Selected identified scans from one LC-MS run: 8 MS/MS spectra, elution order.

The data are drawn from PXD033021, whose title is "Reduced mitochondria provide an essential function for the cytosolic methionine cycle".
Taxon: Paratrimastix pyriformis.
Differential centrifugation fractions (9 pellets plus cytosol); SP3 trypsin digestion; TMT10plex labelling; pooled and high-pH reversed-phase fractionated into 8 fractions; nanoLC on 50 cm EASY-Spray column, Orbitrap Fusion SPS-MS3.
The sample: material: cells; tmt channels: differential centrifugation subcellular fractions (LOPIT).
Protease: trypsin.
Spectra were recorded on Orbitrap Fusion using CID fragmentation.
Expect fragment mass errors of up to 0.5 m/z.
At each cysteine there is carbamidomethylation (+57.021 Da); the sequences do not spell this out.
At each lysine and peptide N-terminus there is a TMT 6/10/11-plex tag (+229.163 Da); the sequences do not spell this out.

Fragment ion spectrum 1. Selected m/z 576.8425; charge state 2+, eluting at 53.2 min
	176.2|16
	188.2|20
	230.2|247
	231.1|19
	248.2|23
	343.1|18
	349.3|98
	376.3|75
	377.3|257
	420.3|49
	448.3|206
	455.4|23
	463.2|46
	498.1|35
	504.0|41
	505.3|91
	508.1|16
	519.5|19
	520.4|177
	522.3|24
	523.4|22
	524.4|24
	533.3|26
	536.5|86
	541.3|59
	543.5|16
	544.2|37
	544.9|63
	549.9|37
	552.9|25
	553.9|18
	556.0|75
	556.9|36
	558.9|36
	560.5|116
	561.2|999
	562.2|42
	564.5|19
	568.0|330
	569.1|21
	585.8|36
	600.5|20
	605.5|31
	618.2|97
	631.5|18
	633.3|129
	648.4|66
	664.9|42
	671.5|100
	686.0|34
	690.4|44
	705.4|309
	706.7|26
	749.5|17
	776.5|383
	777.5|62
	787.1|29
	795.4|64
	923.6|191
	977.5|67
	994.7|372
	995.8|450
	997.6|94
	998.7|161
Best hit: FAGQGSK - 0.99
Backbone bonds with an ion: 6 of 6
Explained peaks:
349.3,a_1
376.3,y_1
377.3,b_1
420.3,a_2
448.3,b_2
463.2,y_2
505.3,b_3
520.4,y_3
568.0,parent-H2O^2
633.3,b_4
648.4,y_4
690.4,b_5
705.4,y_5
776.5,y_6

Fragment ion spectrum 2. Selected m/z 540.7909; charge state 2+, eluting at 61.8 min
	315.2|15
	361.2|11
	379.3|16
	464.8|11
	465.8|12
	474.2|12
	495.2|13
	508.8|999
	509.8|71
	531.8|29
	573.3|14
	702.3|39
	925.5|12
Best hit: MLVEM[Oxidation]GR - 0.90
Backbone bonds with an ion: 0 of 6
Explained peaks:
531.8,parent-H2O^2

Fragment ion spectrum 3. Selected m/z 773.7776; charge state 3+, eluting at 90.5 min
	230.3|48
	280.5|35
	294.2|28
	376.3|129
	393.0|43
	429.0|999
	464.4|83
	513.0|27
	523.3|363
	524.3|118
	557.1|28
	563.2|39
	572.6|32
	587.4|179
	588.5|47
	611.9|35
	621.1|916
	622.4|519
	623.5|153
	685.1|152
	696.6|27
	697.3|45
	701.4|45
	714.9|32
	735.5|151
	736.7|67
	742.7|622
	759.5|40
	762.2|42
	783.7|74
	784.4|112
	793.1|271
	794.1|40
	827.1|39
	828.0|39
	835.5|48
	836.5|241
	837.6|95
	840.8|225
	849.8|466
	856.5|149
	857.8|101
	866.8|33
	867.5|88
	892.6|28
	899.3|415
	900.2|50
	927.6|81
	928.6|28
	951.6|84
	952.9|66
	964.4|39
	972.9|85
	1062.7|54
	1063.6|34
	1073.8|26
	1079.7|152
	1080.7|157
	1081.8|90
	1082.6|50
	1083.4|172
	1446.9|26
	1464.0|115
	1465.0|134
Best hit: KPGDAPTDQDTIVFK - 0.99
Backbone bonds with an ion: 11 of 14
Explained peaks:
294.2,b_1^2
376.3,y_1
429.0,b_4^2
464.4,b_5^2
513.0,b_6^2
523.3,y_2
524.3,y_2 13C
587.4,b_1
588.5,b_1 13C
611.9,b_8-H2O^2
621.1,b_8^2
622.4,y_3
623.5,y_3 13C
685.1,b_9^2
697.3,y_10^2
735.5,y_4
736.7,y_4 13C
742.7,b_10^2
793.1,b_11^2
836.5,y_5
837.6,y_5 13C
840.8,b_12-H2O^2 or b_12-NH3^2
849.8,b_12^2
856.5,b_4
899.3,b_13^2
927.6,b_5
928.6,b_5 13C
951.6,y_6
972.9,b_14^2
1062.7,y_7-NH3
1063.6,y_7-NH3 13C
1079.7,y_7

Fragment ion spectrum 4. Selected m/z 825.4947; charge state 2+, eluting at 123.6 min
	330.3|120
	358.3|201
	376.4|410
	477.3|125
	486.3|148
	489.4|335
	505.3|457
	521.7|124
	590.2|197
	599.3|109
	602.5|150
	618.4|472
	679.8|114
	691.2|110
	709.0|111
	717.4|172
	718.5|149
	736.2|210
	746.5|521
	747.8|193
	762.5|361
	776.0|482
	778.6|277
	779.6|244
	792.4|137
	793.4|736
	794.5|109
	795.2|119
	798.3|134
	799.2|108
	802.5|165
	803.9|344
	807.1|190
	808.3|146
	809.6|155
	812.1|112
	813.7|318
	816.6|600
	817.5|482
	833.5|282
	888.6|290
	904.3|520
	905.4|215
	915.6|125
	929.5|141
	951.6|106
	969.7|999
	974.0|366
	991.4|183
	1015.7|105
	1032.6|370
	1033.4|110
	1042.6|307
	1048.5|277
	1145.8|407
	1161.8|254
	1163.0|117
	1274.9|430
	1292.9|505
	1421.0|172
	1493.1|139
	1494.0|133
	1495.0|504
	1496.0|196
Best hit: QFLQAACLLK - 0.99
Backbone bonds with an ion: 9 of 9
Explained peaks:
330.3,a_1
358.3,b_1
376.4,y_1
477.3,a_2
489.4,y_2
505.3,b_2
602.5,y_3
618.4,b_3
746.5,b_4
762.5,y_4
816.6,parent-H2O^2
833.5,y_5
888.6,b_6
1032.6,y_7
1048.5,b_7
1145.8,y_8
1161.8,b_8
1274.9,b_9
1292.9,y_9

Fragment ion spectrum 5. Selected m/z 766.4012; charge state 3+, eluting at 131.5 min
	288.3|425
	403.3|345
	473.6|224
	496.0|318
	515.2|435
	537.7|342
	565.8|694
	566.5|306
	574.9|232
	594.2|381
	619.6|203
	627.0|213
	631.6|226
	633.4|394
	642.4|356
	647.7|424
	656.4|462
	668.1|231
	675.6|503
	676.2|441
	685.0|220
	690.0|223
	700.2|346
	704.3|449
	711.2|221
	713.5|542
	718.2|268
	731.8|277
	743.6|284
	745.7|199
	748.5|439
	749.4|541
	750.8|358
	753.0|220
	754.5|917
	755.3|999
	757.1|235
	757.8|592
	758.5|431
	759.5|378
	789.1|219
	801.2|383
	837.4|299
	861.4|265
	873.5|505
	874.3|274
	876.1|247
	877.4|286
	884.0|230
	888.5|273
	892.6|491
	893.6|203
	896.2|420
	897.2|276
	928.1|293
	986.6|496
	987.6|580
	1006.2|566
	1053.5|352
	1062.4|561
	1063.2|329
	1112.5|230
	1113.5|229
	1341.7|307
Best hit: QYINQGGTGYLDGWNLIR - 0.90
Backbone bonds with an ion: 8 of 17
Explained peaks:
288.3,y_2
574.9,b_9^2
656.4,b_10^2
711.2,y_13^2
748.5,b_4
758.5,y_6
873.5,y_7
874.3,y_7 13C
986.6,y_8
1062.4,b_17^2

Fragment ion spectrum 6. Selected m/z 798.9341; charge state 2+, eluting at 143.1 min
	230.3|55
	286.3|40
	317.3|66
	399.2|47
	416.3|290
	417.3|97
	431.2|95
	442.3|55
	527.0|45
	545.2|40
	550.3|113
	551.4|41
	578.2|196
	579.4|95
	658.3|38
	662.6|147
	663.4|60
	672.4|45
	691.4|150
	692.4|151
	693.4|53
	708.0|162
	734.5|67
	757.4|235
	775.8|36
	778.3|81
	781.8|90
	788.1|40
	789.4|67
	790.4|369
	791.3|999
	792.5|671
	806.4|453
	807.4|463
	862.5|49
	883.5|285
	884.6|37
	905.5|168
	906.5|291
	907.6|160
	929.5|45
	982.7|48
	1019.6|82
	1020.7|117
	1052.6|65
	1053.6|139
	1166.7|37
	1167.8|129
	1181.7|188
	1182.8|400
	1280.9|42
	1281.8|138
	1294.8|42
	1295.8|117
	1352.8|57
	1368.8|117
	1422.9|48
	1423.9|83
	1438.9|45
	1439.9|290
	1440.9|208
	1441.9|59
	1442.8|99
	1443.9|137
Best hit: SNFLDVFEIGAR - 0.99
Backbone bonds with an ion: 10 of 11
Explained peaks:
286.3,y_3-NH3
317.3,b_1
399.2,y_4-NH3
416.3,y_4
417.3,y_4 13C
431.2,b_2
545.2,y_5
550.3,a_3
578.2,b_3
579.4,b_3 13C
691.4,b_4
692.4,y_6
693.4,y_6 13C
778.3,a_5
789.4,b_5-NH3
790.4,parent-H2O^2
791.3,y_7
806.4,b_5
905.5,b_6
906.5,y_8
907.6,y_8 13C
1019.6,y_9
1052.6,b_7
1166.7,y_10
1181.7,b_8
1294.8,b_9
1422.9,b_11

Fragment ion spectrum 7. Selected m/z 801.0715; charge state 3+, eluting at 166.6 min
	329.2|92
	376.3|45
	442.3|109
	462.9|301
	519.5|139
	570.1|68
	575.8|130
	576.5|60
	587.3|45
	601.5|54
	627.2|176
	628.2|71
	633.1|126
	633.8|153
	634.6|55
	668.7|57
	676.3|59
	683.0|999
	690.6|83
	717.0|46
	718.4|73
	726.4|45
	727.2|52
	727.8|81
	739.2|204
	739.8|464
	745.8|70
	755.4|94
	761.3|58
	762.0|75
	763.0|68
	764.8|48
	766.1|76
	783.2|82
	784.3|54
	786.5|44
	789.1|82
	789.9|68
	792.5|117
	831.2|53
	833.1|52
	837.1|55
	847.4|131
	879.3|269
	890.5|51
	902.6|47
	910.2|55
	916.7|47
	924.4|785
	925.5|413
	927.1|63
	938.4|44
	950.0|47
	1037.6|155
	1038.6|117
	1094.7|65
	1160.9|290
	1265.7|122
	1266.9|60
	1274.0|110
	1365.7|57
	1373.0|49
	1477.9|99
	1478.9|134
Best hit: WETDEFLDVIPTVGFTM[Oxidation]R - 0.99
Backbone bonds with an ion: 8 of 17
Explained peaks:
462.9,y_8^2
519.5,y_9^2
627.2,y_5
628.2,y_5 13C
683.0,y_12^2 or b_9^2
726.4,y_6
739.8,b_10^2
761.3,b_4
890.5,b_5
916.7,b_14^2
924.4,y_8
925.5,y_8 13C
1037.6,y_9 or b_6
1265.7,b_8
1477.9,b_10

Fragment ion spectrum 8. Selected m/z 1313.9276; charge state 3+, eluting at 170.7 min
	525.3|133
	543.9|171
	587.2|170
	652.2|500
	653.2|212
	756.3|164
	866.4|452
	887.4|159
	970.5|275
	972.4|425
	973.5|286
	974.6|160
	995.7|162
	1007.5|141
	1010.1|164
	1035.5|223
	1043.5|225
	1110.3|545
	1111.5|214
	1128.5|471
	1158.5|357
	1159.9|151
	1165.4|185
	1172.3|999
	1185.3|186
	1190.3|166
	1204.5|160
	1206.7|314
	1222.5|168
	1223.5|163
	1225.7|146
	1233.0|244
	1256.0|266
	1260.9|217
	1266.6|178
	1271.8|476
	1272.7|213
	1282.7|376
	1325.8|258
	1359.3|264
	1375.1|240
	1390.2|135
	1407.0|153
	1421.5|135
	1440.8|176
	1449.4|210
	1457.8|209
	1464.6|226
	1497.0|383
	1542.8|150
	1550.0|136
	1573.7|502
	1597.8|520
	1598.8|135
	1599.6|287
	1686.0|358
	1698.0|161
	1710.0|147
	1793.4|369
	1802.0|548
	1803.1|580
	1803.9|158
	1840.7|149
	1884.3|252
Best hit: GGEAAEDLADLDADLEDADQVTGDTLDEDVQWYR - 0.90
Backbone bonds with an ion: 15 of 33
Explained peaks:
652.2,y_4
653.2,y_4 13C
866.4,y_6
970.5,y_16^2
972.4,b_8
973.5,b_8 13C
995.7,y_7
1043.5,b_9
1110.3,y_8
1128.5,y_19^2
1158.5,b_10
1172.3,b_21^2
1222.5,b_22^2
1233.0,y_21-H2O^2
1271.8,b_11
1272.7,b_11 13C
1359.3,b_25^2
1449.4,y_25^2
1457.8,b_13
1497.0,y_12
1597.8,y_13
1686.0,b_15
1802.0,b_32^2